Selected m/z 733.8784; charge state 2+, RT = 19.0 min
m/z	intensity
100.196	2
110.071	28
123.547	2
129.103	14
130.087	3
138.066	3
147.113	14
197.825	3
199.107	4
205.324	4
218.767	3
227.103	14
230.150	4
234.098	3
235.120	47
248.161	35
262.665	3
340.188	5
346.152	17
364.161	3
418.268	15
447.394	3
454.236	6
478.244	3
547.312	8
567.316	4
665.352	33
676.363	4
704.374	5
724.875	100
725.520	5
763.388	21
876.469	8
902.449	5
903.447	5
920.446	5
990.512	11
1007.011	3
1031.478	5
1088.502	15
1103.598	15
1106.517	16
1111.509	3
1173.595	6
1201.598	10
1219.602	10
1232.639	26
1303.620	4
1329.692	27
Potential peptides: {"HPELNISEEGITK": "confident"}
Modified residues: none; Molecular formula: C63H103N17O23; Precursor neutral mass: 1465.742 Da; Order not shown by the fragments: S7-E8
Interpreted peaks:
110.07  imm(H)
129.10  y1-H2O+
130.09  y1-NH3+
147.11  y1+
199.11  int(PE-CO)
227.10  int(PE)
230.15  y2-H2O+
235.12  b2+
248.16  y2+
340.19  int(PEL)
346.15  b3-H2O+
364.16  b3+
418.27  y4+
547.31  y5+
567.32  int(PELNI)
665.35  y12++
704.37  b6+
724.88  precursor-H2O++
763.39  y7+
876.47  y8+
902.45  b8-H2O+
903.45  b8-H2O+ isotope
920.45  b8+
990.51  y9+
1031.48  b9-H2O+
1088.50  b10-H2O+
1103.60  y10+
1106.52  b10+
1201.60  b11-H2O+
1219.60  b11+
1232.64  y11+
1303.62  b12-NH3+
1329.69  y12+

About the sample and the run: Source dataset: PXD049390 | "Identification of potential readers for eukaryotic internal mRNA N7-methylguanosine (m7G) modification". The sample analysed here came from Homo sapiens. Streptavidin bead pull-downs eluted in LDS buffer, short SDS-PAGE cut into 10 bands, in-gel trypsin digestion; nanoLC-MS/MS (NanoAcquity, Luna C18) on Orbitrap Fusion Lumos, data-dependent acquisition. Sample conditions: strain: HepG2; material: cell lysate; extract: biotinylated RNA probe streptavidin pull-down; fraction: gel band 04. Digested with trypsin. For these measurements the instrument was Orbitrap Fusion Lumos.